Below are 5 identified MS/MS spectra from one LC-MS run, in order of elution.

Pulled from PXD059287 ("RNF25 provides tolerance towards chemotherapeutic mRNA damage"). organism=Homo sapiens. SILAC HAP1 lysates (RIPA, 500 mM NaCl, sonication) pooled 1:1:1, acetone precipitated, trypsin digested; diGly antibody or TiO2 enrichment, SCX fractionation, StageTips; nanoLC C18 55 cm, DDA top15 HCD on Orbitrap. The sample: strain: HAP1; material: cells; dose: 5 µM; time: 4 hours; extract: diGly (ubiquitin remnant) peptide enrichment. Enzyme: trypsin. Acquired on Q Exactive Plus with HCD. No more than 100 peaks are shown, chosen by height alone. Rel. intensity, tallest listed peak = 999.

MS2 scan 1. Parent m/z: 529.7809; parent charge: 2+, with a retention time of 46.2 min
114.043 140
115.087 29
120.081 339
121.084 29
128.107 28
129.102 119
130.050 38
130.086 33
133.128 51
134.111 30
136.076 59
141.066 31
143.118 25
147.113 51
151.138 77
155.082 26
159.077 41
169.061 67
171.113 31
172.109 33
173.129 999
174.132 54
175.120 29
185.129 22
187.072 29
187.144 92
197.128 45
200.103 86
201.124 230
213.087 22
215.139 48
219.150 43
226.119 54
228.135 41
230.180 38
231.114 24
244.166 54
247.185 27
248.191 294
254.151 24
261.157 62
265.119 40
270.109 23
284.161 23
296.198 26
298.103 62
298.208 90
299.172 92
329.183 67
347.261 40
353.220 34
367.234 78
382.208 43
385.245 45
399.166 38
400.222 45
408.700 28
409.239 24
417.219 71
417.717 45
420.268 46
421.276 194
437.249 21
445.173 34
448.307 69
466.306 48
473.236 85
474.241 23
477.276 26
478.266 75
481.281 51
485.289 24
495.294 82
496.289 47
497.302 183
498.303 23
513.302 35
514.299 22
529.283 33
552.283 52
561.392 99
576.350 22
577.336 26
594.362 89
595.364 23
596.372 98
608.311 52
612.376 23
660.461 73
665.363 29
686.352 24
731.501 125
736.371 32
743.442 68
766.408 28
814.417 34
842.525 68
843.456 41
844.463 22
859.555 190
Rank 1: EGEFVAQFK[Label:2H(4)]
Est. probability: 0.90
Peaks accounted for: 151.14 -> y1 +K[Label:2H(4)], 298.21 -> y2 +F, 497.30 -> y4 +AQ, 596.37 -> y5 +V, 743.44 -> y6 +F, 187.07 -> b2 +EG, 133.13 -> y1-H2O, 134.11 -> y1-NH3, 409.24 -> y3-NH3, 169.06 -> b2-H2O, 298.10 -> b3-H2O, 445.17 -> b4-H2O, 159.08 -> a2, 120.08 -> immonium F, 121.08 -> immonium F isotope, 498.30 -> y4 isotope

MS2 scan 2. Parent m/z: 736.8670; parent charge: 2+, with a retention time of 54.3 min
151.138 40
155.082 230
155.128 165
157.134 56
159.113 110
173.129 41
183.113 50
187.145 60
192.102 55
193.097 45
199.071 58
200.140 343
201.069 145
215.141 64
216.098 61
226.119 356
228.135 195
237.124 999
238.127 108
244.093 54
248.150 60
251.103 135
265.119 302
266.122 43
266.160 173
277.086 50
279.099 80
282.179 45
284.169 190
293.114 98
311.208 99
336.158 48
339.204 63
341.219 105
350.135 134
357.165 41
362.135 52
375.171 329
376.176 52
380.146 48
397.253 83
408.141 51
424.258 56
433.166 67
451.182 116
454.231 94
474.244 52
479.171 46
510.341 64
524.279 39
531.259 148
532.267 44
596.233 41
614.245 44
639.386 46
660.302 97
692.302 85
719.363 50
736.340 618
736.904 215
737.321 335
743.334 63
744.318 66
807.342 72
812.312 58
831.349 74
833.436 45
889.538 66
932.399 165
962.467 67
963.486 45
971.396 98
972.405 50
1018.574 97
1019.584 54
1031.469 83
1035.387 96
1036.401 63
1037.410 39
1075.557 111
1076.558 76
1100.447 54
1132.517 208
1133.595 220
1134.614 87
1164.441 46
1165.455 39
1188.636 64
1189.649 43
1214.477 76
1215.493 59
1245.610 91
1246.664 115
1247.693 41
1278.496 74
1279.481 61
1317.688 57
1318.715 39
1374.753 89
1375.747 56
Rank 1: NLLTVTSSDEMMK[Label:2H(4)]
Est. probability: 0.99
Peaks accounted for: 151.14 -> y1 +K[Label:2H(4)], 282.18 -> y2 +M, 744.32 -> y6, 831.35 -> y7 +S, 932.40 -> y8 +T, 1031.47 -> y9 +V, 1132.52 -> y10 +T, 1245.61 -> y11 +L, 228.14 -> b2 +NL, 341.22 -> b3 +L, 424.26 -> b4-H2O, 200.14 -> a2

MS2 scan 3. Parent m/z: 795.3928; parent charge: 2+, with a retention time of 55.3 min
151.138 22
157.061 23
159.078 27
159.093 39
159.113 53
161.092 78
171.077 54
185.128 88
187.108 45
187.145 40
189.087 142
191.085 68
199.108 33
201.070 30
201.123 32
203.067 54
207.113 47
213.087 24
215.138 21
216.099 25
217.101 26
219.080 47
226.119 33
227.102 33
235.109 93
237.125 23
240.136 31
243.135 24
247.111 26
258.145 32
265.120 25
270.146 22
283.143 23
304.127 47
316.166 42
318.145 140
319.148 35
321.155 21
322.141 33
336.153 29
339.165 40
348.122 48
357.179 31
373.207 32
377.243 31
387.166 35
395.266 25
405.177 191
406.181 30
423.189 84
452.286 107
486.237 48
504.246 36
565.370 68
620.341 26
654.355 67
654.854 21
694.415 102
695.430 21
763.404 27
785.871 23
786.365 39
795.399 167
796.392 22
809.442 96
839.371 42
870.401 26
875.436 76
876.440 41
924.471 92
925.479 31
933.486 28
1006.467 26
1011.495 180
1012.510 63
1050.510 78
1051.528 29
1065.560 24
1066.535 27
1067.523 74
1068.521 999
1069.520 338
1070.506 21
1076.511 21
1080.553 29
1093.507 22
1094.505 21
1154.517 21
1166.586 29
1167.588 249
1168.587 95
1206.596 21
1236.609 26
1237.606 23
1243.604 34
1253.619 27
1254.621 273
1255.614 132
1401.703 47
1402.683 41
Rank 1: TSFSVGSDDELGPIR[Label:13C(6)15N(4)]
Est. probability: 0.99
Peaks accounted for: 185.13 -> y1 +R[Label:13C(6)15N(4)], 395.27 -> y3 +PI, 452.29 -> y4 +G, 565.37 -> y5 +L, 694.42 -> y6 +E, 809.44 -> y7 +D, 924.47 -> y8 +D, 1011.50 -> y9 +S, 1068.52 -> y10 +G, 1167.59 -> y11 +V, 1254.62 -> y12 +S, 1401.70 -> y13 +F, 189.09 -> b2 +TS, 336.15 -> b3 +F, 423.19 -> b4 +S, 1050.51 -> y10-H2O, 1236.61 -> y12-H2O, 171.08 -> b2-H2O, 318.15 -> b3-H2O, 405.18 -> b4-H2O, 504.25 -> b5-H2O, 161.09 -> a2, 159.11 -> SV-CO internal, 187.11 -> SV internal, 203.07 -> SD internal, 207.11 -> SF-CO internal, 215.14 -> EL-CO internal, 235.11 -> SF internal, 243.14 -> EL internal, 304.13 -> SFS-H2O internal, 322.14 -> SFS internal, 319.15 -> b3-H2O isotope, 406.18 -> b4-H2O isotope, 925.48 -> y8 isotope, 1069.52 -> y10 isotope, 1168.59 -> y11 isotope, 1237.61 -> y12-H2O isotope

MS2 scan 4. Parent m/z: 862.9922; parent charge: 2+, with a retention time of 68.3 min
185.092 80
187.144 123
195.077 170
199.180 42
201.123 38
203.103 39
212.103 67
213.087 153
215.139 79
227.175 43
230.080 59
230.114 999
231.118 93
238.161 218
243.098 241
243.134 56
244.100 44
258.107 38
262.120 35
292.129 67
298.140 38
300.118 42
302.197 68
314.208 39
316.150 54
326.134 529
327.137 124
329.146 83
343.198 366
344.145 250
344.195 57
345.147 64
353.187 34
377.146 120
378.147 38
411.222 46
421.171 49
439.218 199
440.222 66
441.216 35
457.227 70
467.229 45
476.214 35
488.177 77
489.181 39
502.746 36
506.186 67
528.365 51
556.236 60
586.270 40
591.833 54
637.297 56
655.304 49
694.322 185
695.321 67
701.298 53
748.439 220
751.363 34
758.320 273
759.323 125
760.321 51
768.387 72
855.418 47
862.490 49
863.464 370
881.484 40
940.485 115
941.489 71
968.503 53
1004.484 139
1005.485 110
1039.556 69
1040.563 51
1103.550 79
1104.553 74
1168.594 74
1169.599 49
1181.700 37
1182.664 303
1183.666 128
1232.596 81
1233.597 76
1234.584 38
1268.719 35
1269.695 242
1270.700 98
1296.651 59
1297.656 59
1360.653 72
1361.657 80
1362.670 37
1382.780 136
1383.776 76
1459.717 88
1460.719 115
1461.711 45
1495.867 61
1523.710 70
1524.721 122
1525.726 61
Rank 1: TQILSPNTQDVLIFK[Label:13C(6)15N(2)]
Est. probability: 0.99
Peaks accounted for: 302.20 -> y2 +FK[Label:13C(6)15N(2)], 528.37 -> y4 +LI, 1182.66 -> y10, 591.83 -> y10++, 1269.70 -> y11 +S, 1382.78 -> y12 +L, 1495.87 -> y13 +I, 748.44 -> y13++, 230.11 -> b2 +TQ, 343.20 -> b3 +I, 212.10 -> b2-H2O, 213.09 -> b2-NH3, 314.21 -> ILS internal, 556.24 -> PNTQD internal, 655.30 -> PNTQDV internal, 231.12 -> b2 isotope, 1183.67 -> y10 isotope, 1270.70 -> y11 isotope, 1383.78 -> y12 isotope

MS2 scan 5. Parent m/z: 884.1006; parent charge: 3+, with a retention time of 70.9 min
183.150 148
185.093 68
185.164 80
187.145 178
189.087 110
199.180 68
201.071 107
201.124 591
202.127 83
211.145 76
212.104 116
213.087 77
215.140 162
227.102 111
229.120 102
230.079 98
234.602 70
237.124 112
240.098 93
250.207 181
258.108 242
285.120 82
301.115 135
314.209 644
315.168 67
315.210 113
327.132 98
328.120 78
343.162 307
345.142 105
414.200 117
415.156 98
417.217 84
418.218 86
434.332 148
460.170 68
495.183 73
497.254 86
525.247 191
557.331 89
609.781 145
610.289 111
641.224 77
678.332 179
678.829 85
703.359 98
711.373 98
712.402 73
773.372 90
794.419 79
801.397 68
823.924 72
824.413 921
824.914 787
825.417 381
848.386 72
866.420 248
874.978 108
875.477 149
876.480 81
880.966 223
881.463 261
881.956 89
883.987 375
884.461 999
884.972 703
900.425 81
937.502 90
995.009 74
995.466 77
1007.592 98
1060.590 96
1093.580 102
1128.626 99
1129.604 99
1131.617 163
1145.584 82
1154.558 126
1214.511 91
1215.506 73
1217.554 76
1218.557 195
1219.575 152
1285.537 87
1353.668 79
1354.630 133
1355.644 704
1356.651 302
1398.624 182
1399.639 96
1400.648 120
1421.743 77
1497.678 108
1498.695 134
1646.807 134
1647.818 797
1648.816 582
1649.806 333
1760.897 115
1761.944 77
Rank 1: SSTSNANDIIPEC[+125.0477]ADK[+4.0251]YYDALVK[+4.0251]
Est. probability: 0.90
Peaks accounted for: 250.21 -> y2 +VK[+4.0251], 434.33 -> y4 +AL, 875.48 -> y7 +YYD, 1007.59 -> y8 +K[+4.0251], 1421.74 -> y11 +C[+125.0477]AD, 711.37 -> y11++, 1647.82 -> y13 +PE, 824.41 -> y13++, 1760.90 -> y14 +I, 880.97 -> y14++, 937.50 -> y15++ +I, 995.01 -> y16++ +D, 258.11 -> b3-H2O, 345.14 -> b4-H2O, 460.17 -> b5-NH3, 301.12 -> AND internal, 343.16 -> NDI internal, 414.20 -> ANDI internal, 415.16 -> NAND internal, 641.22 -> PEC[+125.0477]AD internal, 824.91 -> y13++ isotope, 825.42 -> y13++ 2nd isotope, 876.48 -> y7 isotope, 881.46 -> y14++ isotope, 1648.82 -> y13 isotope, 1649.81 -> y13 2nd isotope